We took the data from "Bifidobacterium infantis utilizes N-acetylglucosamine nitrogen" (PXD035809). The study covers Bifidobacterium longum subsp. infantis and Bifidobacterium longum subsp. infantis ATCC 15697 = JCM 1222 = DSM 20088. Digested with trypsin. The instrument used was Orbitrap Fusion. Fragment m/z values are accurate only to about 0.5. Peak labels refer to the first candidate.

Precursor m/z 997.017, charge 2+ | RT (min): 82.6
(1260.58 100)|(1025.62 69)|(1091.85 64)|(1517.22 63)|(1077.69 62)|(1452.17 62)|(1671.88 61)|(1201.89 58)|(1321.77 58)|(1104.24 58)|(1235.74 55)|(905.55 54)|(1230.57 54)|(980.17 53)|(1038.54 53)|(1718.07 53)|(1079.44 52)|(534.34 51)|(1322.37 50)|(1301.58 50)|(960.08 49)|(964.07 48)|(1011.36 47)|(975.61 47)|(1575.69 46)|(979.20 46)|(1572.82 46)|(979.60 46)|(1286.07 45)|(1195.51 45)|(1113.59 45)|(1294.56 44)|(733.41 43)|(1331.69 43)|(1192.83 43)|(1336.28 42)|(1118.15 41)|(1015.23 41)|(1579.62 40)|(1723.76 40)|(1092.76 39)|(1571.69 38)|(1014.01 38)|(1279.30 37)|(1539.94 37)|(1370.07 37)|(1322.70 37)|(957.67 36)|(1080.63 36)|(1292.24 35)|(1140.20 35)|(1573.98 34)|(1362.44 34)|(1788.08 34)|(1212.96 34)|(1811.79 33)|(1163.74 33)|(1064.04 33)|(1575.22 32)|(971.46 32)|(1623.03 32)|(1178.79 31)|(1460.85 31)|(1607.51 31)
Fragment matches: 1260.58 = b13, 1671.88 = b18, 1321.77 = y13, 905.55 = y9, 534.34 = y4, 1572.82 = b17, 733.41 = y7, 1573.98 = b17 isotope, 1163.74 = y11, 1623.03 = y16
Candidate: AEAVTSLTGEEATGAAIVFR
Confidence: 90%
Elemental formula: C86H141N23O31
Matched intensity: 18%
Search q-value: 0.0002
Taxon: Bifidobacterium longum
Measured neutral mass: 1992.019 Da
Residues the ladder does not order: A1-V4, T5-L7, T8-G9, A12-T13, G14-A16, F19-R20